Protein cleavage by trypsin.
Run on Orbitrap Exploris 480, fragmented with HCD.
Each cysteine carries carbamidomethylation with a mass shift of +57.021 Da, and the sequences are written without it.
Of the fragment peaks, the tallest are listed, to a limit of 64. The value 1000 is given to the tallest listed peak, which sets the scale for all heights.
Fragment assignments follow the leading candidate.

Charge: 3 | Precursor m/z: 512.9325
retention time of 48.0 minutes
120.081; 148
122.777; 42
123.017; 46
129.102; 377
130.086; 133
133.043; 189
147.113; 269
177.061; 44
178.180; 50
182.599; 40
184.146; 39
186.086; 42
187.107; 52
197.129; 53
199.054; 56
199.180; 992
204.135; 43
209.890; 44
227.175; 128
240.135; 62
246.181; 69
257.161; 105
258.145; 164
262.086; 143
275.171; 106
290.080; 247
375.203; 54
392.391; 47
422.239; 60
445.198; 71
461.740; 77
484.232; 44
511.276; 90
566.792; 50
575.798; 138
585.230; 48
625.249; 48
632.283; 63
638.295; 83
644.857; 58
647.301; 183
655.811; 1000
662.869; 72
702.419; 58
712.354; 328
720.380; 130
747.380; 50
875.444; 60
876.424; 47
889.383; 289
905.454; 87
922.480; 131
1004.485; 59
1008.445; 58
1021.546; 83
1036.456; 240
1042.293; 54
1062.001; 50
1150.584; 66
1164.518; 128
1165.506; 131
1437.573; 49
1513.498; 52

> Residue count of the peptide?
Residue count: 12.

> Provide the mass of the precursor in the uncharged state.
Multiplying (m/z − 1.00728) by 3 gives a neutral mass of 1535.776 Da.

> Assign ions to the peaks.
  120.08 imm(F)
  129.10 y1-H2O
  130.09 y1-NH3
  133.04 imm(C(cam))
  147.11 y1
  187.11 int(VS)
  199.18 a2
  227.18 b2
  257.16 y2-H2O
  258.15 y2-NH3
  262.09 int(CE-CO)
  275.17 y2
  290.08 int(CE)
  422.24 y3
  461.74 y7 2+
  511.28 y8 2+
  566.79 y9-H2O 2+
  575.80 y9 2+
  647.30 y10-NH3 2+
  655.81 y10 2+
  712.35 y11 2+
  905.45 y7-NH3
  922.48 y7
  1021.55 y8
  1150.58 y9

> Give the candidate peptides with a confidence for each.
LICEVSRQEFQK 99%

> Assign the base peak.
Identity of m/z 655.811: y10 2+ - the last 10 residues (CEVSRQEFQK), charge 2+.